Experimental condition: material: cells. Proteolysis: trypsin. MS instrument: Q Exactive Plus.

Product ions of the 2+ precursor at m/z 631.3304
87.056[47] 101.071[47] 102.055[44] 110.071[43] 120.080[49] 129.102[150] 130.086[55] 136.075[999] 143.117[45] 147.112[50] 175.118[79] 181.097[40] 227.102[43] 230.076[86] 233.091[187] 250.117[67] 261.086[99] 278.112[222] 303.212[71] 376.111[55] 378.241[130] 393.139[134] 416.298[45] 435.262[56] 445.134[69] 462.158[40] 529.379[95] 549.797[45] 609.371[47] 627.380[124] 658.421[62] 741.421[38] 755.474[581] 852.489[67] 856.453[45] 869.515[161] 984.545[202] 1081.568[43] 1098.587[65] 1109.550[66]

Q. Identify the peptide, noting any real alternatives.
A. YNDNPELLRK
Posterior probability: 0.99
Alternatives: none close

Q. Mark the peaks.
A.
  136.075 Imm-Y
  755.474 y6
  278.112 b2
  984.545 y8
  869.515 y7
  129.102 y1-H2O
  393.139 b3
  378.241 y6++
  261.086 b2-NH3
  529.379 y4
  230.076 internal ND
  303.212 y2
  852.489 y7-NH3
  250.117 a2
  1098.587 y9
  658.421 y5
  435.262 y7++
  130.086 y1-NH3
  376.111 b3-NH3
  147.112 y1
  87.056 Imm-N
  609.371 internal PELLR
  549.797 y9++
  416.298 y3
  102.055 Imm-E
  1081.568 y9-NH3
  227.102 internal PE

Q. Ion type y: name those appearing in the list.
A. y1, y2, y3, y4, y5, y6, y7, y8 and y9.